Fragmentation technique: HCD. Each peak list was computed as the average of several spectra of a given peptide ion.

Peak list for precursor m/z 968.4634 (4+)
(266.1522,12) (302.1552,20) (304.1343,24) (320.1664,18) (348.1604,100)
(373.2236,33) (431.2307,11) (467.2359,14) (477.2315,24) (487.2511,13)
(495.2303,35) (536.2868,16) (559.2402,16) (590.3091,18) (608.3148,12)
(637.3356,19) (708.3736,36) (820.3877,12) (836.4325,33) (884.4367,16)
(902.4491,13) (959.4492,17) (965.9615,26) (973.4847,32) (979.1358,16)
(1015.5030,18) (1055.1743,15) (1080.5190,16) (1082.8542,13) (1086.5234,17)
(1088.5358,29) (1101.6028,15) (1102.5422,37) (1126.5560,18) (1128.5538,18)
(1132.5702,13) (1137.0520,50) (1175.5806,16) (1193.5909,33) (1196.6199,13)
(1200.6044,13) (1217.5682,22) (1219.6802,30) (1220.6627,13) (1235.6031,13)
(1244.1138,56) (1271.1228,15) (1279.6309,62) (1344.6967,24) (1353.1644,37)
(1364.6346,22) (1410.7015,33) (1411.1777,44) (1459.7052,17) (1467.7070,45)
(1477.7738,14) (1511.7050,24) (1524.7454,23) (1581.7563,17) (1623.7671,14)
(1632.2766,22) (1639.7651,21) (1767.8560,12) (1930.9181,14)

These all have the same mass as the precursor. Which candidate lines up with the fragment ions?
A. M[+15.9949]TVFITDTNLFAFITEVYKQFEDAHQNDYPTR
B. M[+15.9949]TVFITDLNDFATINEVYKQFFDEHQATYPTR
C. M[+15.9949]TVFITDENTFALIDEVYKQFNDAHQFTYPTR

B, sequence M[+15.9949]TVFITDLNDFATINEVYKQFFDEHQATYPTR.

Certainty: very strong
Identified fragments: a3 (320.1664), b3 (348.1604), y3 (373.2236), b4-64 (431.2307), a4 (467.2359), int(FITD) (477.2315), y8^2+ (487.2511), b4 (495.2303), y4 (536.2868), b5-18 (590.3091), b5 (608.3148), y5 (637.3356), y6 (708.3736), y13^2+ (820.3877), y7 (836.4325), y14^2+ (884.4367), y22^3+ (902.4491), y15^2+ (965.9615), y8 (973.4847), y16^2+ (1015.5030), b26^3+ (1055.1743), y27^3+ (1088.5358), y9 (1102.5422), y18^2+ (1137.0520), y19^2+ (1193.5909), y10 (1217.5682), y20-17^2+ (1235.6031), y20^2+ (1244.1138), y21-17^2+ (1271.1228), y21^2+ (1279.6309), y22^2+ (1353.1644), y11 (1364.6346), y23^2+ (1410.7015), y24^2+ (1467.7070), y12 (1511.7050), y26^2+ (1581.7563), y27-17^2+ (1623.7671), y27^2+ (1632.2766), y13 (1639.7651), y14 (1767.8560), y15 (1930.9181)